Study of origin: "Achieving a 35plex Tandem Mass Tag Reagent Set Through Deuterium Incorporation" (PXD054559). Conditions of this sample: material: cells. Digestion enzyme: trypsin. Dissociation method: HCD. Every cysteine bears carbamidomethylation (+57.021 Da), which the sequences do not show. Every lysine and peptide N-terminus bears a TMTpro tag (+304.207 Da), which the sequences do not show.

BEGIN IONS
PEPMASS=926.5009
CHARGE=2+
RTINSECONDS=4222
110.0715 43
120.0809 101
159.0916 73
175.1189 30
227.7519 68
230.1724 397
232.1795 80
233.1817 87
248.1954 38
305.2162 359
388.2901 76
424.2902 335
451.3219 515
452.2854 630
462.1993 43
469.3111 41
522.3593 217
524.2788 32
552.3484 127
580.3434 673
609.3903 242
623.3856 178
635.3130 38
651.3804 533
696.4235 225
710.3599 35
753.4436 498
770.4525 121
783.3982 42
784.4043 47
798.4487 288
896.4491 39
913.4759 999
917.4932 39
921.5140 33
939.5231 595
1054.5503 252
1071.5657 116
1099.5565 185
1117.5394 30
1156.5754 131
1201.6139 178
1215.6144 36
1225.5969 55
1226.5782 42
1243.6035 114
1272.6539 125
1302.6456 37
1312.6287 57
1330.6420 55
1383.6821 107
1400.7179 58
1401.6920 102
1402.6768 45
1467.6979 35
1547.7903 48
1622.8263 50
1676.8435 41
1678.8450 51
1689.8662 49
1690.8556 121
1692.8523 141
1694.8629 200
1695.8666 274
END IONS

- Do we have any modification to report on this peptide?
  The answer is no.

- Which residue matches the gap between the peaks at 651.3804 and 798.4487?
  gap=147.0683; residue=phenylalanine (F); residue mass=147.0684

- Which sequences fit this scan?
  FQAFDWGSSAK - 99%

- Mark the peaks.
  [(120.0809, "imm. F"), (159.0916, "imm. W"), (305.2162, "cleaved tag"), (424.2902, "a1"), (451.3219, "y1"), (452.2854, "b1"), (462.1993, "internal QAFD"), (522.3593, "y2"), (552.3484, "a2"), (580.3434, "b2"), (609.3903, "y3"), (623.3856, "a3"), (651.3804, "b3"), (696.4235, "y4"), (753.4436, "y5"), (770.4525, "a4"), (798.4487, "b4"), (896.4491, "b5-17"), (913.4759, "b5"), (917.4932, "prec-18^2"), (921.5140, "y6-18"), (939.5231, "y6"), (1054.5503, "y7"), (1071.5657, "a6"), (1099.5565, "b6"), (1156.5754, "b7"), (1201.6139, "y8"), (1215.6144, "a8"), (1225.5969, "b8-18"), (1226.5782, "b8-17"), (1243.6035, "b8"), (1272.6539, "y9"), (1302.6456, "a9"), (1312.6287, "b9-18"), (1330.6420, "b9"), (1400.7179, "y10")]

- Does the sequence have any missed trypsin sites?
  Zero missed sites.